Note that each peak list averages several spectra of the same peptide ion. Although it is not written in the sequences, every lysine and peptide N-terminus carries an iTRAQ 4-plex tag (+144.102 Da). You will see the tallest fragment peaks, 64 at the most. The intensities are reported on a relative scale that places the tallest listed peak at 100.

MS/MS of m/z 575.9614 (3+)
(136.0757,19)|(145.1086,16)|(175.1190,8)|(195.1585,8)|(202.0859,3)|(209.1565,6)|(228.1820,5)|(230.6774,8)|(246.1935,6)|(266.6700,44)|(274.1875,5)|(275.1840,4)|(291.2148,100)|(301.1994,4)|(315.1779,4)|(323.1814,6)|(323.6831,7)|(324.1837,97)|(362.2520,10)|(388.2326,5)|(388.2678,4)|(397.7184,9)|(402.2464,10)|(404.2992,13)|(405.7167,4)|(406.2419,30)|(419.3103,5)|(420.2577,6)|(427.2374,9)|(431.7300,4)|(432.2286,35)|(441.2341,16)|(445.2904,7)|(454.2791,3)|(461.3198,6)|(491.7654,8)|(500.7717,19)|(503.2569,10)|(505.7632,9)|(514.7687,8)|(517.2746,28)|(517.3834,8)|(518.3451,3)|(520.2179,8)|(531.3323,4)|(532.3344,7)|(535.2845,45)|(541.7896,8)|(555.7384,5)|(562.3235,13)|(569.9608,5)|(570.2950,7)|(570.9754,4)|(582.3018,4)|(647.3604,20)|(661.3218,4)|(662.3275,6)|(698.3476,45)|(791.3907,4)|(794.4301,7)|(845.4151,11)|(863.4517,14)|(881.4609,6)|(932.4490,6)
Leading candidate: KDDFSFYEDK
Probability: 99%
Molecular formula: C71[13C]9H116N15[15N]3O24
Calculated mass: 1724.8623 Da
Ions assigned:
(136.0757,19) imm(Y)|(145.1086,16) cleaved tag|(175.1190,8) n/a|(195.1585,8) n/a|(202.0859,3) n/a|(209.1565,6) b1++|(228.1820,5) n/a|(230.6774,8) n/a|(246.1935,6) n/a|(266.6700,44) b2++|(274.1875,5) y1-NH3+|(275.1840,4) n/a|(291.2148,100) y1+|(301.1994,4) n/a|(315.1779,4) b3-H2O++|(323.1814,6) n/a|(323.6831,7) n/a|(324.1837,97) b3++|(362.2520,10) n/a|(388.2326,5) y2-H2O+|(388.2678,4) n/a|(397.7184,9) b4++|(402.2464,10) n/a|(404.2992,13) n/a|(405.7167,4) n/a|(406.2419,30) y2+|(419.3103,5) n/a|(420.2577,6) n/a|(427.2374,9) n/a|(431.7300,4) n/a|(432.2286,35) b5-H2O++|(441.2341,16) b5++|(445.2904,7) n/a|(454.2791,3) n/a|(461.3198,6) n/a|(491.7654,8) n/a|(500.7717,19) n/a|(503.2569,10) n/a|(505.7632,9) b6-H2O++|(514.7687,8) b6++|(517.2746,28) y3-H2O+|(517.3834,8) n/a|(518.3451,3) n/a|(520.2179,8) n/a|(531.3323,4) n/a|(532.3344,7) b2+|(535.2845,45) y3+|(541.7896,8) n/a|(555.7384,5) n/a|(562.3235,13) n/a|(569.9608,5) prec-H2O+++|(570.2950,7) prec-H2O+++ isotope|(570.9754,4) n/a|(582.3018,4) n/a|(647.3604,20) b3+|(661.3218,4) n/a|(662.3275,6) n/a|(698.3476,45) y4+|(791.3907,4) n/a|(794.4301,7) b4+|(845.4151,11) y5+|(863.4517,14) b5-H2O+|(881.4609,6) b5+|(932.4490,6) y6+

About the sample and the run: Derived from Plasmodium falciparum. Ions fragmented via HCD.